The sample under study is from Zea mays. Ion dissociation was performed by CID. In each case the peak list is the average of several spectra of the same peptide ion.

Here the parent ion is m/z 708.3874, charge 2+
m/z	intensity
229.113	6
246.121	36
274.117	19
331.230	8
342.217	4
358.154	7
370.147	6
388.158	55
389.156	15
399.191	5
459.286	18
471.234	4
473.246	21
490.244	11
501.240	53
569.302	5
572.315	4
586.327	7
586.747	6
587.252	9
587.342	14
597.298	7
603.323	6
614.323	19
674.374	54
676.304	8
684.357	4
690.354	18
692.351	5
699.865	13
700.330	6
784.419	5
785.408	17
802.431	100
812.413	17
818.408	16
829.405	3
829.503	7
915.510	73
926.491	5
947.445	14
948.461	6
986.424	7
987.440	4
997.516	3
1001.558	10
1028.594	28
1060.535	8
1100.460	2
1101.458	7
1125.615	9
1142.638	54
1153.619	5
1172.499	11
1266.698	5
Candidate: C(+57.02)INLIQSQQLAK (0.99)
Monoisotopic mass: 1414.7602 Da
Bonds covered: 8 of 11
Stretches of unproven order: C1-I2, L10-K12
Peak labels: 246.121 -> a2+, 274.117 -> b2+, 331.230 -> y3+, 370.147 -> b3-H2O+, 388.158 -> b3+, 389.156 -> b3+ isotope, 459.286 -> y4+, 473.246 -> a4+, 501.240 -> b4+, 586.327 -> a5+, 587.342 -> y5+, 597.298 -> b5-NH3+, 614.323 -> b5+, 674.374 -> y6+, 699.865 -> precursor-NH3++, 784.419 -> y7-H2O+, 785.408 -> y7-NH3+, 802.431 -> y7+, 829.405 -> b7+, 915.510 -> y8+, 1028.594 -> y9+, 1125.615 -> y10-NH3+, 1142.638 -> y10+